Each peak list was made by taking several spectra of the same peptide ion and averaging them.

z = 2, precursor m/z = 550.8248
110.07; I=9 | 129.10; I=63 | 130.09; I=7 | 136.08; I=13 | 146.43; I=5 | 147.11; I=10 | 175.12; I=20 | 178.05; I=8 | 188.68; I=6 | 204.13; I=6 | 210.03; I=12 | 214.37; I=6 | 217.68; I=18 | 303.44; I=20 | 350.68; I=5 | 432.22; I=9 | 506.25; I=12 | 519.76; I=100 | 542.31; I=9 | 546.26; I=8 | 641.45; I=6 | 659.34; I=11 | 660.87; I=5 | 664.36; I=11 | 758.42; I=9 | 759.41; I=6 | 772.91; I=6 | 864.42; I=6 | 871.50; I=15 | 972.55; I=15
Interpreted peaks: 147.11 -> y1; 204.13 -> y2; 432.22 -> y4; 546.26 -> y5; 659.34 -> y6; 758.42 -> y7; 871.50 -> y8; 972.55 -> y9; 129.10 -> y1-H2O; 130.09 -> y1-NH3; 542.31 -> prec-NH3 2+
Putative peptide: KTLVLNNNGK, 0.99
Mods: none; Formula: C47H85N15O15; Intensity explained: 37%; Bonds covered: 8 of 9; Protein's organism: Escherichia coli

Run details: Sample species: Escherichia coli. Precursor fragmentation: HCD.